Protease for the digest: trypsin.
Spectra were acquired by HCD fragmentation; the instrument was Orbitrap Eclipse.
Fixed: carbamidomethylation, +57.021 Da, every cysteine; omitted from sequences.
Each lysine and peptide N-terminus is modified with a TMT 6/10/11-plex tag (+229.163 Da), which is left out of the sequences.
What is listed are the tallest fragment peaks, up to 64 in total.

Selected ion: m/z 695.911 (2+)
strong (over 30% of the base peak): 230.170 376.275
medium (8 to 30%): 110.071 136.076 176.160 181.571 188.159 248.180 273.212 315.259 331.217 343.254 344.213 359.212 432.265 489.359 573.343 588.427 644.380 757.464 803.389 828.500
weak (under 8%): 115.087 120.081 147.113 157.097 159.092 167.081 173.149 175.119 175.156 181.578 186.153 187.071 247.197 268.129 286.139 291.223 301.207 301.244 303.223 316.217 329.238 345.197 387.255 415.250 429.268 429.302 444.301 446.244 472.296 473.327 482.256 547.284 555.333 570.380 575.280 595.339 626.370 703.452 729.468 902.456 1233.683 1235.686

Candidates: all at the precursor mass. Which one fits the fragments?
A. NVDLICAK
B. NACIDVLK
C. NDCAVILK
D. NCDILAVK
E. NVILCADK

B, namely NACIDVLK.

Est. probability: 0.99
Annotated peaks:
tag ion: 230.170
y1: 376.275
b5: 803.389
b1: 344.213
y2: 489.359
y3: 588.427
b3: 575.280
y4: 703.452
a2: 387.255
b6: 902.456
b2: 415.250
a3: 547.284
a1: 316.217